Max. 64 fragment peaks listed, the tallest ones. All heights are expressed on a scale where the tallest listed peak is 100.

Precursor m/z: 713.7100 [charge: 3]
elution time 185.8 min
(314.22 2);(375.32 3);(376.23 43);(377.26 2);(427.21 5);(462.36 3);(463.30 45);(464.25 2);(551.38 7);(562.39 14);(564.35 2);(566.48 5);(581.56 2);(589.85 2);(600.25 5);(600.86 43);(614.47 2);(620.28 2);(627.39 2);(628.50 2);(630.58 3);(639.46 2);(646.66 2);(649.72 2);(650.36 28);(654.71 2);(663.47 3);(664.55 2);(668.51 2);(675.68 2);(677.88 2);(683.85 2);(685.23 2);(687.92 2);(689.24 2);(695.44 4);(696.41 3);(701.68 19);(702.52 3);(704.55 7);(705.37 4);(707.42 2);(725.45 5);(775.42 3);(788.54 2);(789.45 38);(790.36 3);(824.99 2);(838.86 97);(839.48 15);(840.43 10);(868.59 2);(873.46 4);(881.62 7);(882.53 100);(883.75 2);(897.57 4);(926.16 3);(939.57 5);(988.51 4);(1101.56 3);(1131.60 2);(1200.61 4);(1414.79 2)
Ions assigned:
376.23 → y1
377.26 → y1 isotope
463.30 → y2
464.25 → y2 isotope
551.38 → b8++
562.39 → y3
600.86 → b9++
650.36 → b10++
725.45 → y4
789.45 → b12++
838.86 → b13++
840.43 → y5
873.46 → b14-H2O++
882.53 → b14++
939.57 → y6
988.51 → b7
1101.56 → b8
1200.61 → b9
1414.79 → b11
Interpretation: (+229.16)-GEDQEAELVVDYVSK(+229.16)
Est. probability: 99%
Bond coverage: 8 of 14; Observed mass: 2138.108 Da; Residues the ladder does not order: G1-E7

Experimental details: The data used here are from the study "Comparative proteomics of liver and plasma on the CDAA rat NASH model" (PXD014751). The sample comes from Rattus norvegicus. Experimental condition: strain: Han Wistar (RjHan:WI); time: 12 weeks on diet; diet: CDAA and CSAA animals mixed in one TMT plex. Proteins were subjected to digestion with trypsin. Recorded with CID fragmentation (instrument: Orbitrap Fusion Lumos). Fragment tolerance: 0.5 m/z.